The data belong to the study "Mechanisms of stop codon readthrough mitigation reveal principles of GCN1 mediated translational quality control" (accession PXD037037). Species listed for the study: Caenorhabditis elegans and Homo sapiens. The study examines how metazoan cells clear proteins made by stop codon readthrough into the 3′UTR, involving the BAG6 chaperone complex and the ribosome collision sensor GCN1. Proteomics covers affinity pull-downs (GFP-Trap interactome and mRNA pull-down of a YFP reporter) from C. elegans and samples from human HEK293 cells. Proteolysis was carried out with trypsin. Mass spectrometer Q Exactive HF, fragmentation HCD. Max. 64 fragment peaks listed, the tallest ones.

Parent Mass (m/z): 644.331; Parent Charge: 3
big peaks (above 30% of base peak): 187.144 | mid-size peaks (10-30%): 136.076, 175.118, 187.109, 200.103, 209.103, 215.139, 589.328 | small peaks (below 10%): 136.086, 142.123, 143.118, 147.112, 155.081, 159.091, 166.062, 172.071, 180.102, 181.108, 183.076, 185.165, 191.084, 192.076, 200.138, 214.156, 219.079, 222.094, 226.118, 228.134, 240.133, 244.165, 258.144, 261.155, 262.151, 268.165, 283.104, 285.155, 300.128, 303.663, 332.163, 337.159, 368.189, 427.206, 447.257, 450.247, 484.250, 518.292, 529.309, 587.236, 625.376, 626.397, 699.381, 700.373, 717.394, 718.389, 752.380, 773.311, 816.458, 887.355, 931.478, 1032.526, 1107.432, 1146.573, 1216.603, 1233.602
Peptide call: TIAQGNLSNTDVQAAK[Carboxymethyl]NK
Reliability: likely
Annotated peaks: 147.112 (y1); 172.071 (internal-GN); 187.144 (a2); 200.103 (internal-AQ); 200.138 (internal-NL-CO); 215.139 (b2); 228.134 (internal-NL); 258.144 (internal-AK[Carboxymethyl]); 261.155 (y2); 268.165 (b3-H2O); 285.155 (internal-GNL); 300.128 (internal-QGN); 447.257 (y3); 518.292 (y4); 589.328 (y5); 717.394 (y6); 816.458 (y7); 931.478 (y8); 1032.526 (y9); 1146.573 (y10); 1233.602 (y11)